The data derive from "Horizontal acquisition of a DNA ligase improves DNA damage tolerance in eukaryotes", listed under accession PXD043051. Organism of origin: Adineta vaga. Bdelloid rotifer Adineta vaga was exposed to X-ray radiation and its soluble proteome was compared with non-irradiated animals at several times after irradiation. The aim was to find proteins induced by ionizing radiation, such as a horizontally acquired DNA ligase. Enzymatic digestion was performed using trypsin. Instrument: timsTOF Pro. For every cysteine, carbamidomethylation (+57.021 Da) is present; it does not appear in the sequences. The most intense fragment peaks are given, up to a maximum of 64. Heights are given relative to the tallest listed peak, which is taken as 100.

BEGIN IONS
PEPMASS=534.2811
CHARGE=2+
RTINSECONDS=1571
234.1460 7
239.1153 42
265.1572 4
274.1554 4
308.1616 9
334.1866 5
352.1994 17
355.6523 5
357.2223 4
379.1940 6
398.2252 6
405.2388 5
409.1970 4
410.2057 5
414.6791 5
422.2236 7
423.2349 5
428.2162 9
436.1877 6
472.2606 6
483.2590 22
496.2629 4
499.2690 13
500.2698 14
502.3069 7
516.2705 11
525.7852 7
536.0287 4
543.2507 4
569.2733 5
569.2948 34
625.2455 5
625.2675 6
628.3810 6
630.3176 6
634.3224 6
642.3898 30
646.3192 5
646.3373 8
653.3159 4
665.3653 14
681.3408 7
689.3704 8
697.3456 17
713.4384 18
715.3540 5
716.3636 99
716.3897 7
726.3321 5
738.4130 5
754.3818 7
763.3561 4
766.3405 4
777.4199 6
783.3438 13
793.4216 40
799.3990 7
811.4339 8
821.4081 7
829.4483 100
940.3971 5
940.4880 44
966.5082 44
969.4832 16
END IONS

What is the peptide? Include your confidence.
THLFFSTSK [near certain]

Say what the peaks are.
y2 at 234.1460, b2 at 239.1153, b3-18 at 334.1866, b3 at 352.1994, y4 at 422.2236, b4 at 499.2690, y5 at 569.2948, b5 at 646.3373, b6-18 at 715.3540, y6 at 716.3636, y7-18 at 811.4339, y7 at 829.4483, y8 at 966.5082

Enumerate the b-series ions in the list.
b2, b3, b4 and b5.

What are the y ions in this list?
y2, y4, y5, y6, y7 and y8.

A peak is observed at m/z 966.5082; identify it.
The peak at m/z 966.5082 is assigned to y8, which represents the last 8 residues (HLFFSTSK), charge 1+.